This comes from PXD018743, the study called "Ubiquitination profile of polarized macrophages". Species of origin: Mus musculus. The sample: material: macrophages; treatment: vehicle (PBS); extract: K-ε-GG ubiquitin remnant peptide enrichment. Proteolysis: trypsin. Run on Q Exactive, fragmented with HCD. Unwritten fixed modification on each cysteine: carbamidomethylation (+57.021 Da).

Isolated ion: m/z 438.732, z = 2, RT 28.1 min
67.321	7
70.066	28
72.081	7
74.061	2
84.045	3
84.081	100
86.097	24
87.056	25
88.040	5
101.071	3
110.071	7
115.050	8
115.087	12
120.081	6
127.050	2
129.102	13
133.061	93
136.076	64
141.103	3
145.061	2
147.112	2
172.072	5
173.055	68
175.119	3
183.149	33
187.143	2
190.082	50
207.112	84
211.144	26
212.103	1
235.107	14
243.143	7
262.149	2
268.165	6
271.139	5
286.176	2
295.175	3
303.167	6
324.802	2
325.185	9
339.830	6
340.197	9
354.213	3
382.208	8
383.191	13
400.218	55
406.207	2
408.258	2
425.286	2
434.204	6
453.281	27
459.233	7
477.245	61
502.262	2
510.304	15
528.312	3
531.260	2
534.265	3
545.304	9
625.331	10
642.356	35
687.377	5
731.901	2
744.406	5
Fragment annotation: 133.061 y1+ | 207.112 a2+ | 173.055 y2-NH3+ | 136.076 immonium Y | 477.245 b3+ | 400.218 y4+ | 190.082 y2+ | 642.356 y5+ | 183.149 internal-PI-CO | 70.066 immonium P | 453.281 internal-K[+114.0429]PI | 211.144 internal-PI | 87.056 immonium N | 86.097 immonium L/I | 510.304 internal-K[+114.0429]PIG | 235.107 b2+ | 383.191 y4-NH3+ | 625.331 y5-NH3+ | 340.197 internal-K[+114.0429]P | 115.050 y1-H2O+ | 382.208 y4-H2O+ | 459.233 b3-H2O+ | 268.165 internal-PIG | 303.167 y3+ | 172.072 y2-H2O+ | 687.377 b5+ | 744.406 b6+ | 406.207 internal-YK[+114.0429]
Match: AYK[+114.0429]PIGN - 99%
Formula: C39H61N11O12; Monoisotopic mass: 875.4501 Da; Intensity explained: 76%; From protein: Transmembrane glycoprotein NMB (Gpnmb, Q99P91); Location: 528-534; Taxon: Mus musculus; Measured neutral mass: 875.449 Da; Specificity: one end was not made by the enzyme